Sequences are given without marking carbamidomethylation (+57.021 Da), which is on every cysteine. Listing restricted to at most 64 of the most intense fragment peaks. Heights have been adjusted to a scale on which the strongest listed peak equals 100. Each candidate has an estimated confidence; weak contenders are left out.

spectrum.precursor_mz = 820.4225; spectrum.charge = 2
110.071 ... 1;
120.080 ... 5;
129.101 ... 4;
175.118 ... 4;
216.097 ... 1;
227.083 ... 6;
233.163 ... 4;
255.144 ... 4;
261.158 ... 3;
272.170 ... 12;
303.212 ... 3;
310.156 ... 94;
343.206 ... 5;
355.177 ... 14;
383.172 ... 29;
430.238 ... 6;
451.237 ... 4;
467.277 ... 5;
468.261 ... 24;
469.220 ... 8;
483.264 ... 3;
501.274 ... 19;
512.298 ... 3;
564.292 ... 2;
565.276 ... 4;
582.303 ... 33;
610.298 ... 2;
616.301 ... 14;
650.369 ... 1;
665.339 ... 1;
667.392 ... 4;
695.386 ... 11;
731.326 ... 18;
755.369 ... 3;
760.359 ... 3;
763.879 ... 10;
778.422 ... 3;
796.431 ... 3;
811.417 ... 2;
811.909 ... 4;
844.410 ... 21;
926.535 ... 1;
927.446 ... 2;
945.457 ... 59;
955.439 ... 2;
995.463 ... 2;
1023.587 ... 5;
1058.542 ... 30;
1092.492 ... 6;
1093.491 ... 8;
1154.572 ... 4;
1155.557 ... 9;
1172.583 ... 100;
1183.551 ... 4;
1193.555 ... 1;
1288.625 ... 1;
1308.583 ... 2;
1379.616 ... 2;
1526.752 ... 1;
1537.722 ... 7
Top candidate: LK[Biotin]NITLDDASAPR - 90%
Modified residues: biotinylation on K2
Calculated mass: 1638.8399 Da
Bonds covered: 12 of 12
Protein: Cold shock domain-containing protein E1 (CSDE1, O75534)
Position in protein: 757-769
Protein's organism: Homo sapiens
Neutral mass: 1638.830 Da
Order not fixed by the main ion series: none
Fragment matches:
* 175.12 = y1+
* 255.14 = y2-NH3+
* 272.17 = y2+
* 343.21 = y3+
* 430.24 = y4+
* 451.24 = b2-NH3+
* 468.26 = b2+
* 469.22 = int(K[Biotin]N)
* 483.26 = y5-H2O+
* 501.27 = y5+
* 564.29 = b3-H2O+
* 565.28 = b3-NH3+
* 582.30 = b3+
* 616.30 = y6+
* 667.39 = a4+
* 695.39 = b4+
* 731.33 = y7+
* 755.37 = y12-NH3++
* 763.88 = y12++
* 778.42 = b5-H2O+
* 796.43 = b5+
* 811.42 = precursor-H2O++
* 811.91 = precursor-NH3++
* 844.41 = y8+
* 927.45 = y9-H2O+
* 945.46 = y9+
* 1058.54 = y10+
* 1154.57 = y11-H2O+
* 1155.56 = y11-NH3+
* 1172.58 = y11+
* 1526.75 = y12+

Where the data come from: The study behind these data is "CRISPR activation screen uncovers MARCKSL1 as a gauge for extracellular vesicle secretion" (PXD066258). organism=Homo sapiens. Proteolysis: trypsin. The fragmentation method was HCD.